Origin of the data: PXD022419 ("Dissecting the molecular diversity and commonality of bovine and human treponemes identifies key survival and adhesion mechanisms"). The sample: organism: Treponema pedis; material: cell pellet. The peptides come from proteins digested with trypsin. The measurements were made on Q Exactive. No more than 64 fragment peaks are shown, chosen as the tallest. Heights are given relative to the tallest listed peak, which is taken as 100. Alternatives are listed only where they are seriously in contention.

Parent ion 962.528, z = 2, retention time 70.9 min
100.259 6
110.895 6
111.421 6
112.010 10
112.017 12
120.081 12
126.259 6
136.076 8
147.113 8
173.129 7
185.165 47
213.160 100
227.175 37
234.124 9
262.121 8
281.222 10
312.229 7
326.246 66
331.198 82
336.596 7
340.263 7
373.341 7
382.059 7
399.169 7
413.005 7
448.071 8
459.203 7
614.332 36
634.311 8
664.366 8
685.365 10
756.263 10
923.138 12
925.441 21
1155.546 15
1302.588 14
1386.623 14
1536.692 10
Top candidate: VLLLVTDLEQDAPWPSK
Chance of being right: 0.90
Lower-ranked matches: none
Formula: C89H142N20O27
Monoisotopic mass: 1923.0353 Da
Explained intensity: 60%
Backbone bonds with an ion: 6 of 16
Protein: VWFA domain-containing protein (TPE_0044, S5ZJ48)
Protein positions: 133-149
Precursor neutral mass: 1923.041 Da
Peak labels:
  213.160 b2+
  331.198 y3+
  326.246 b3+
  185.165 a2+
  227.175 internal LL
  614.332 y5+
  685.365 y6+
  147.113 y1+
  340.263 internal LLL